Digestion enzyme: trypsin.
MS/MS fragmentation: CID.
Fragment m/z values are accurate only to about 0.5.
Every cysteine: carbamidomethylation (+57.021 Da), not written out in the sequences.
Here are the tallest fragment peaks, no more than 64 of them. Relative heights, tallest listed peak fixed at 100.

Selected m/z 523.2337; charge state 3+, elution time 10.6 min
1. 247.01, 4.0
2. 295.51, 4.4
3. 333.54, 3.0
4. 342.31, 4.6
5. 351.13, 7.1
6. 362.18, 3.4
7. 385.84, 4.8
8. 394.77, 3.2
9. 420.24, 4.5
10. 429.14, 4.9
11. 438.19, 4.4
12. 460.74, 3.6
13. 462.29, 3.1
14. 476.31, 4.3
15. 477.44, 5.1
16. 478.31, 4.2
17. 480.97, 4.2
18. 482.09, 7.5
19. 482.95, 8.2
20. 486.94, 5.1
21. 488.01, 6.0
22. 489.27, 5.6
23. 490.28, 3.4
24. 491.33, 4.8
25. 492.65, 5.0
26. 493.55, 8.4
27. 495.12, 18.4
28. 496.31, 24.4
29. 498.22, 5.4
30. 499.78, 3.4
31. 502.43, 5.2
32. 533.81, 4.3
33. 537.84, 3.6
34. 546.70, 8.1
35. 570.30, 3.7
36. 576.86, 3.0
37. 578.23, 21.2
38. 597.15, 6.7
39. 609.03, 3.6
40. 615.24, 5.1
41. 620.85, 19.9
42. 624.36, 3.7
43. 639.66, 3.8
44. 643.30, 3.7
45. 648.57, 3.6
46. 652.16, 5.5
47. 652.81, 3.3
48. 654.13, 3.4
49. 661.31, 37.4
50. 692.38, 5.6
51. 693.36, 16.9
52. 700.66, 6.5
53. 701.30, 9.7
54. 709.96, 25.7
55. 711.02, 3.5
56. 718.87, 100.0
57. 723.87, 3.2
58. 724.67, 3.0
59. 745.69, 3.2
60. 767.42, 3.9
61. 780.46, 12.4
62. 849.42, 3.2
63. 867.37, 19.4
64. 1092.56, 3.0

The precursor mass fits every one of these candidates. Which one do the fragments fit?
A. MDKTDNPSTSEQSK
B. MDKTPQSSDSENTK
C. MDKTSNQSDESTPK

Candidate B.

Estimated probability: 0.99
Assignments: y3 362.18 | y4 491.33 | y5 578.23 | y6 693.36 | y7 780.46 | y8 867.37 | y9(2+) 498.22 | y10 1092.56 | y10(2+) 546.70 | y13(2+) 718.87 | b2 247.01 | b4 476.31 | b6 701.30 | b7(2+) 394.77 | b8(2+) 438.19 | y13-H2O(2+) 709.96